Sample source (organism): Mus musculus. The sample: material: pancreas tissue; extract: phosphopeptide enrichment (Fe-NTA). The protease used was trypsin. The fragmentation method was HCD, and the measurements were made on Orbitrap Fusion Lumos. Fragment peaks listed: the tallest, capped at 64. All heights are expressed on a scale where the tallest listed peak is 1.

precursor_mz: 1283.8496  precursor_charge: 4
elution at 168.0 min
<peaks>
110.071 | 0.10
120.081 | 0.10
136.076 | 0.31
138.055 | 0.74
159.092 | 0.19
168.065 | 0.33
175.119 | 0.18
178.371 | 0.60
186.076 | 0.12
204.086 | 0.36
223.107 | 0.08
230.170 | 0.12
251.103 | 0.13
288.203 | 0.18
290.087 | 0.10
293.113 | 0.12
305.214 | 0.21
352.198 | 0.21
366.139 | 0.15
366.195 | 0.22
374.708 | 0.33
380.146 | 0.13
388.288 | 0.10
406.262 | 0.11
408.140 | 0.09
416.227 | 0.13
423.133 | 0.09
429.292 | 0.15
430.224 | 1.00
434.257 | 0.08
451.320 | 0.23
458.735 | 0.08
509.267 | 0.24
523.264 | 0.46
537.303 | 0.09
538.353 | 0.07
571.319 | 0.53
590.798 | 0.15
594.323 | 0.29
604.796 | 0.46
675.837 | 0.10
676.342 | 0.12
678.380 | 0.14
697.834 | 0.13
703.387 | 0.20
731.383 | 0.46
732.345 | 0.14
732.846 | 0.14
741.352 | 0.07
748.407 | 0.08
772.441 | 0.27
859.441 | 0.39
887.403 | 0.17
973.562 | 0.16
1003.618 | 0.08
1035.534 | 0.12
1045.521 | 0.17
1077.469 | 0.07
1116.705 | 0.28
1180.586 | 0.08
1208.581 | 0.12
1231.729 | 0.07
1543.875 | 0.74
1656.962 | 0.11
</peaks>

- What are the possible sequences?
  (+304.21)-TMGHQWYWSYEYTDYEDLC(+57.02)FDSYMIPTNDLK(+304.21)PGELR [high, 99%]

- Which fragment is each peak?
    110.071 immonium H
  120.081 immonium F
  136.076 immonium Y
  159.092 immonium W
  175.119 y1
  223.107 int(SY-CO)
  251.103 int(SY)
  288.203 y2
  293.113 int(YE)
  305.214 whole tag
  366.195 b4++
  380.146 int(SYE)
  406.262 b1
  408.140 int(DYE)
  423.133 int(C(+57.02)FD)
  430.224 b5++
  523.264 b6++
  537.303 b2
  571.319 y5
  594.323 b3
  604.796 b7++
  697.834 b8++
  703.387 a4
  731.383 b4
  732.345 b9-H2O++
  732.846 b9-H2O++ iso1
  741.352 b9++
  772.441 y11++
  859.441 b5
  887.403 b11++
  973.562 int(PTNDLK(+304.21))
  1003.618 y6
  1045.521 b6
  1116.705 y7
  1180.586 a7
  1208.581 b7
  1231.729 y8
  1543.875 y11
  1656.962 y12

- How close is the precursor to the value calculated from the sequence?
  Taking 1283.8483 as the calculated m/z, the error equals +1.0 ppm.

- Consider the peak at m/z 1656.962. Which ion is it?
  The m/z 1656.962 peak is y12, meaning the last 12 residues (IPTNDLKPGELR), charge 1+.

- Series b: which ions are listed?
  b1, b2, b3, b4, b5, b6, b7, b8, b9 and b11.